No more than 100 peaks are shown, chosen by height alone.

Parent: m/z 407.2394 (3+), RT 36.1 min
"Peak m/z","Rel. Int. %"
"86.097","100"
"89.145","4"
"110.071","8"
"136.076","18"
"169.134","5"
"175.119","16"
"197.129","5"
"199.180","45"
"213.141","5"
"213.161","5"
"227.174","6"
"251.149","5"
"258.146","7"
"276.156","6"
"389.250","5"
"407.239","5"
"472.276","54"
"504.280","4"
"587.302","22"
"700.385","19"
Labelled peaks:
* 86.097 = immonium L/I
* 587.302 = y5
* 700.385 = y6
* 175.119 = y1
* 110.071 = immonium H
* 213.161 = b2
* 407.239 = parent 3+
* 251.149 = internal HL
* 504.280 = y9 2+
Peptide candidates:
1. IVHLGLGAFHR: 90%
Mods: none
Intensity explained: 53%
Source protein: Mannitol-1-phosphate 5-dehydrogenase (NS220_06340, A0A147EYJ6)
Protein positions: 26-36
Measured neutral mass: 1218.696 Da

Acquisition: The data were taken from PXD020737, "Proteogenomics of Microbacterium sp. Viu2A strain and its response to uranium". The analysed material came from Microbacterium sp. Sample conditions: strain: Viu2A. Protease for the digest: trypsin. Instrument | Q Exactive HF.